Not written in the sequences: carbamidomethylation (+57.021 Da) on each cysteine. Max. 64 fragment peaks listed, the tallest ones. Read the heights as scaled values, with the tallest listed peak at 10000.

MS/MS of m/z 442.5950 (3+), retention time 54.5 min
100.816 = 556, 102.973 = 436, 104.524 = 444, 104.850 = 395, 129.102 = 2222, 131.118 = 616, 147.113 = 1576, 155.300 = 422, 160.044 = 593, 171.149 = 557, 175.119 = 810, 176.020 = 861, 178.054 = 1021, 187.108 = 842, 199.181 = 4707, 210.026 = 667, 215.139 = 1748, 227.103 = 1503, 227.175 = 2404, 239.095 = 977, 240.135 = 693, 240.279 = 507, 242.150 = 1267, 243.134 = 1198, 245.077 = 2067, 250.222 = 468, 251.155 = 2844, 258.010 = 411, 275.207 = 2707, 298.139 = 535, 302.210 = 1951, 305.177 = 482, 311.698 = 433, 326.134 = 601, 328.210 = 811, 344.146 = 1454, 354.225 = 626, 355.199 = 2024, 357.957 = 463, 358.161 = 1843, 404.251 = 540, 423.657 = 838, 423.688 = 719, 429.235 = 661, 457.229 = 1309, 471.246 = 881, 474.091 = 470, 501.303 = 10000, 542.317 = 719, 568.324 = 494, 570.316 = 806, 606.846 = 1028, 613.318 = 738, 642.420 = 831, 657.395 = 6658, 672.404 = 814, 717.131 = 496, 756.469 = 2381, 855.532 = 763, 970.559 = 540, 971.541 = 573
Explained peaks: 147.113 -> y1 +K | 275.207 -> y2 +K | 404.251 -> y3 +E | 501.303 -> y4 +P | 251.155 -> y4++ | 657.395 -> y6 +GV | 756.469 -> y7 +V | 855.532 -> y8 +V | 970.559 -> y9 +D | 606.846 -> y11++ +LE | 227.175 -> b2 +IL | 471.246 -> b4 +ED | 570.316 -> b5 +V | 129.102 -> y1-H2O | 242.150 -> y4-H2O++ | 199.181 -> a2 | 542.317 -> a5 | 215.139 -> int(LE-CO) | 227.103 -> int(PE) | 243.134 -> int(LE) | 245.077 -> int(ED) | 326.134 -> int(EDV-H2O) | 344.146 -> int(EDV) | 355.199 -> int(PEK) | 358.161 -> int(LED) | 457.229 -> int(LEDV)
First choice: ILEDVVGVPEKK (prob. 99%)
Mods: none
Formula: C60H104N14O19
Theoretical neutral mass: 1324.7602 Da
Matched intensity: 71%
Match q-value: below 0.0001
Source protein: Targeting protein for Xklp2 (TPX2, Q9ULW0)
Protein positions: 466-477
Measured neutral mass: 1324.763 Da
Order not fixed by the main ion series: G7-V8

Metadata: organism=Homo sapiens. Digestion of the proteins employed trypsin. Fragmentation was done with HCD.